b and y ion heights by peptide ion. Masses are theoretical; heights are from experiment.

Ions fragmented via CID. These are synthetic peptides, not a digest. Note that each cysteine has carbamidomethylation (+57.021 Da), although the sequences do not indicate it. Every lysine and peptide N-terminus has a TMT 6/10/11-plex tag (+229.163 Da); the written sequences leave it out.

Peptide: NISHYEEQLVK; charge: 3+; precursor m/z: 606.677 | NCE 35
672.343,100 b9(2+)
615.801,84 b8(2+)
475.344,69 y2
376.276,43 y1
588.428,36 y3
551.772,34 b7(2+)
487.790,31 y6(2+)
681.388,19 b4
716.487,15 y4
721.878,13 b10(2+)
341.198,12 b4(2+)
845.529,12 y5
422.729,11 b5(2+)
544.329,6 b3
844.451,6 b5
974.572,6 y6
569.321,5 y7(2+)
423.268,3 y5(2+)
457.297,3 b2
487.251,3 b6(2+)
973.494,3 b6
1102.537,3 b7
344.213,2 b1

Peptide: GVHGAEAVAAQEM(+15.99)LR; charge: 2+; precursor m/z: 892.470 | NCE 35
851.457,100 b7
780.420,50 b6
950.526,50 b8
1261.620,50 y12
386.260,25 b2
523.319,25 b3
1004.519,25 y9
1021.563,25 b9
1398.679,25 y13

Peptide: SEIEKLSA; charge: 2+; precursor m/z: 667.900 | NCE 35
579.860,100 b6(2+)
523.318,77 b5(2+)
623.376,66 b7(2+)
446.245,27 b2
647.429,27 y4
688.371,25 b4
889.556,23 y6
776.472,18 y5
559.329,13 b3
1018.598,10 y7
317.202,8 b1
509.803,8 y7(2+)
445.281,2 y6(2+)
1045.629,1 b5

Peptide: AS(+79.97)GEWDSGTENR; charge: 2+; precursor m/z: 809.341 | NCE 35
663.306,100 y6
778.333,63 y7
955.376,50 b6
1150.476,38 y10
964.412,21 y8
654.270,18 b4
289.162,9 y2
468.206,8 b2
576.274,7 y5
840.349,7 b5
301.207,5 b1
1443.563,5 b11
1329.520,4 b10
519.252,3 y4
525.227,3 b3
659.241,3 y11(2+)
418.204,2 y3
575.742,2 y10(2+)
1042.408,2 b7
1093.454,2 y9
482.710,1 y8(2+)
1099.429,1 b8
1200.477,1 b9
1317.474,1 y11

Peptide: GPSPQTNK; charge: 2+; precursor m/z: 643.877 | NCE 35
816.478,100 y5
1000.562,72 y7
471.276,69 b3
591.366,42 y3
376.276,36 y1
911.478,35 b7
287.192,31 b1
490.319,30 y2
696.388,29 b5
408.742,20 y5(2+)
903.510,13 y6
797.435,12 b6
500.785,11 y7(2+)
719.425,5 y4
384.244,4 b2
452.258,4 y6(2+)
568.329,2 b4

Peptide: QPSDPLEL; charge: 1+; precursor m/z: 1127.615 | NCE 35
657.341,100 b4
996.520,27 b7
770.393,19 y7
358.229,13 b1
867.477,8 b6
471.281,3 y4
542.314,3 b3
455.282,1 b2
754.393,1 b5